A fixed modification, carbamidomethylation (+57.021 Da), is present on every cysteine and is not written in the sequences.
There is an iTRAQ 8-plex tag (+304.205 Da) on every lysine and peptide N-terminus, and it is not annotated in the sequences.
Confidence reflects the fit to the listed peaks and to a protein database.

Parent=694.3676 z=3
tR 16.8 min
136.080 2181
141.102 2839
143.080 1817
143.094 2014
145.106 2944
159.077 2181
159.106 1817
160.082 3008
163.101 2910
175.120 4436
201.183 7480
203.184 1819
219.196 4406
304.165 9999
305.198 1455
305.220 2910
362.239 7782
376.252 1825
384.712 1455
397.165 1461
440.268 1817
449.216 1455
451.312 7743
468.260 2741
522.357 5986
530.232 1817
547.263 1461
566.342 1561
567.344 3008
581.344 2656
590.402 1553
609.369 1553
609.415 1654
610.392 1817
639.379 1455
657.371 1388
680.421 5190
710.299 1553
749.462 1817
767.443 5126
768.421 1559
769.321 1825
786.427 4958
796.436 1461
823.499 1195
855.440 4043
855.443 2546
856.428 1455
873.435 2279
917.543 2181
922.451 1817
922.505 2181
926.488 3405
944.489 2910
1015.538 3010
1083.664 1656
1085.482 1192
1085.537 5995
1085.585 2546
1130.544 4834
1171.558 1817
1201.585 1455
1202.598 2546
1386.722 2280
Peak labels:
mz,ion
451.31,y1
522.36,y2
305.20,y3++
680.42,y4
767.44,y5
362.24,b1
786.43,b5
944.49,b7
1015.54,b8
1130.54,b9
1201.59,b10
639.38,b4-H2O
768.42,b5-H2O
855.44,b6-H2O
926.49,b7-H2O
Potential peptides:
1) GPPTESAADALSASAK [0.99]
Mods: only the fixed ones | Formula: C75[13C]14H149N23[15N]2O31 | Calculated monoisotopic mass: 2080.1262 Da | Precursor mass error: -21.7 ppm | Intensity explained: 33% | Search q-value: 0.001 | Measured neutral mass: 2080.081 Da

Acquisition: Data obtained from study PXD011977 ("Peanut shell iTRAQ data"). The sample was prepared from Arachis hypogaea. Sample details: run type: fraction series; material: shell; extract: high-pH reversed-phase peptide fraction; itraq channels: mixed treatment conditions. The peptides come from proteins digested with trypsin. The measurements were made on TripleTOF 5600.